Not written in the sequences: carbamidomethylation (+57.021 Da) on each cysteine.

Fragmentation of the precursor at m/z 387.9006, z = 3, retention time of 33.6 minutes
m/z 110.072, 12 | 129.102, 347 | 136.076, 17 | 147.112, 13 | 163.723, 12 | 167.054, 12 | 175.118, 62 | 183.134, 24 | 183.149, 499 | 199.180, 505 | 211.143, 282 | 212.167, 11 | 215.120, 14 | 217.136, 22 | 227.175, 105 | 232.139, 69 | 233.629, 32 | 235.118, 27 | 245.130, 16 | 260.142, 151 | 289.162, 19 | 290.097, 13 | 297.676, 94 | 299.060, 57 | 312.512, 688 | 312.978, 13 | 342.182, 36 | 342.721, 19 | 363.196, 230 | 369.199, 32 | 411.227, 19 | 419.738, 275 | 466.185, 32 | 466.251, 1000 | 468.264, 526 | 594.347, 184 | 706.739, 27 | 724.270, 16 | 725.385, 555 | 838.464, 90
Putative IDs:
* LLPIMKPHGR (0.99)
Modified residues: none | Monoisotopic mass: 1160.6852 Da | Error: -4.5 ppm | Explained intensity: 90% | Protein match: Carbonyl reductase [NADPH] 3 (CBR3, O75828)
Fragment matches: 110.07 is imm H, 175.12 is y1, 183.15 is LP-28 internal, 199.18 is a2, 211.14 is LP internal, 217.14 is IM-28 internal, 227.18 is b2, 232.14 is y2, 233.63 is y4^2+, 235.12 is PH internal, 245.13 is IM internal, 260.14 is MK internal, 289.16 is y5-17^2+, 297.68 is y5^2+, 312.51 is y8^3+, 342.18 is PIM internal, 363.20 is y6^2+, 369.20 is y3, 411.23 is y7-17^2+, 419.74 is y7^2+, 466.25 is y4, 468.26 is y8^2+, 594.35 is y5, 725.39 is y6, 838.46 is y7

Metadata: Sampled organism(s): Homo sapiens. Peptides were fragmented with HCD.